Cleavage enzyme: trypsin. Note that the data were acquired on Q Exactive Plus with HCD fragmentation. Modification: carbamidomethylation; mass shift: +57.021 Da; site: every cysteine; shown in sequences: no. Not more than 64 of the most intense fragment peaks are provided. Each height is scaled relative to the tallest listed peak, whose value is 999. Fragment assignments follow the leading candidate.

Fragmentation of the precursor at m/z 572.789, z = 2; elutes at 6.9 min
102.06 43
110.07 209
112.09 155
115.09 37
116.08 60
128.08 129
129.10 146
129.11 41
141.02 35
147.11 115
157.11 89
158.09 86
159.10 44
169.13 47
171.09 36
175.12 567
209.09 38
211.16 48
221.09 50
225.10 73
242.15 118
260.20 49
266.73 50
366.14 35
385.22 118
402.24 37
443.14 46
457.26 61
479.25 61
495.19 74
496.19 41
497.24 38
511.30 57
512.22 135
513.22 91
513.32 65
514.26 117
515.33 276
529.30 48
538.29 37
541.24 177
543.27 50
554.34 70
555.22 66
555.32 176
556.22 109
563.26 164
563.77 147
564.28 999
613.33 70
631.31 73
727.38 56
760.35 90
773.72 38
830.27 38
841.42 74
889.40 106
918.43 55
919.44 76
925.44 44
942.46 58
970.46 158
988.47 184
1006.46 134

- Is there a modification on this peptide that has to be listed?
  Negative.

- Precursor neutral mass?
  Computed: 1143.563 Da. Method: (m/z − 1.00728) × 2.

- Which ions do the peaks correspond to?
  Imm-E	102.06
Imm-R-17	112.09
a1	129.11
y1-18	157.11
y1-17	158.09
y1	175.12
b3	385.22
b4-17	497.24
b4	514.26
precursor-18(2+)	563.77
precursor-17(2+)	564.28
b5	613.33
y5	631.31
b6	727.38
y6	760.35
b7	841.42
y7	889.40
a8	942.46
b8	970.46
y8	988.47

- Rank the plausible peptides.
  RVEEVNNER (confidence 99%)

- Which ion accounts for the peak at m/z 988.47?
  For m/z 988.47, the assignment is y8: the last 8 residues (VEEVNNER), charge 1+.

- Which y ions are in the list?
  y1, y5, y6, y7 and y8.